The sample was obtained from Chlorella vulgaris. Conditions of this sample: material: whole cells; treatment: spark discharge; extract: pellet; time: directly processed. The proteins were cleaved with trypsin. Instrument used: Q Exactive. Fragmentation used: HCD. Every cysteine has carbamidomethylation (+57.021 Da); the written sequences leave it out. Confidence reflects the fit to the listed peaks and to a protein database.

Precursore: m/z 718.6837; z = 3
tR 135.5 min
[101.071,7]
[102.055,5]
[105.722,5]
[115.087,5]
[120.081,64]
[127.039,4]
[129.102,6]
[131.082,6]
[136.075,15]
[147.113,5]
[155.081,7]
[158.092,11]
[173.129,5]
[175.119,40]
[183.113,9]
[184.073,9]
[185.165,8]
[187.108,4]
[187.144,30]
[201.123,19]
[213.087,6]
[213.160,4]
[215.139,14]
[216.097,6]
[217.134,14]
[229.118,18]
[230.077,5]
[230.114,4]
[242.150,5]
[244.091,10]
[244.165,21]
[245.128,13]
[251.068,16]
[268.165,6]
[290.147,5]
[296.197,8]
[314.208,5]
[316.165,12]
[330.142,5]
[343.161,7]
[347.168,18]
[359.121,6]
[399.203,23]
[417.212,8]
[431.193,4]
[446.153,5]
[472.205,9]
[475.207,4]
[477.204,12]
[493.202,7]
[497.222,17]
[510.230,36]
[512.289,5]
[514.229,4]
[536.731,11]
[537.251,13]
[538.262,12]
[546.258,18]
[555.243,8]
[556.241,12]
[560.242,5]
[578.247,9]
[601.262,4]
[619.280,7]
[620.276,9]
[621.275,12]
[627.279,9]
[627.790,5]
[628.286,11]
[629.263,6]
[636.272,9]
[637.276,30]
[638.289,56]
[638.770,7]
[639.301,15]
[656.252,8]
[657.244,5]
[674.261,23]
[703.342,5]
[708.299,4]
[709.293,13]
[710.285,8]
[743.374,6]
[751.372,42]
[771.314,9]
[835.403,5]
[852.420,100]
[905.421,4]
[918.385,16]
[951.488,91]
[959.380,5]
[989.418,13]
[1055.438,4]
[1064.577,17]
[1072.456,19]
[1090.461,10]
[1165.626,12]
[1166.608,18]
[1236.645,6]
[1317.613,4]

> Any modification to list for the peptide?
Negative.

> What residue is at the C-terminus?
Arginine, i.e. R.

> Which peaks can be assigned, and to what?
y_1 +R	175.119
y_2 +D	290.147
y_3 +G	347.168
y_4 +Y	510.230
y_5 +Q	638.289
y_6 +I	751.372
y_7 +T	852.420
y_8 +V	951.488
y_9 +I	1064.577
y_10 +T	1165.626
y_11 +A	1236.645
b_2 +ID	229.118
b_3 +N	343.161
b_4 +E	472.205
b_6 +SD	674.261
b_7 +P	771.314
b_8 +F	918.385
b_9 +A	989.418
b_10 +T	1090.461
y_1-NH3	158.092
y_3-NH3	330.142
y_4-NH3	493.202
y_5-H2O	620.276
y_7-NH3	835.403
b_6-H2O	656.252
b_6-NH3	657.244
b_10-H2O	1072.456
a_2	201.123
IV-CO internal	185.165
TI-CO internal	187.144
DP internal	213.087
IV internal	213.160
TI internal	215.139
NE-CO internal	216.097
PF-CO internal	217.134
DN internal	230.077
IQ internal	242.150
NE internal	244.091
PF internal	245.128
TIV-H2O internal	296.197
TIV internal	314.208
PFA internal	316.165
DNE internal	359.121
PFAT internal	417.212
DPFA internal	431.193
DNES internal	446.153
imm. Q	101.071
imm. E	102.055
imm. F	120.081
imm. Y	136.075

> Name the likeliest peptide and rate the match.
IDNESDPFATIVTIQYGDR
Confidence in the match: 99%
Competing matches: nothing close

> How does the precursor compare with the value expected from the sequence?
From the calculated m/z, 718.6832, an error of +0.7 ppm follows.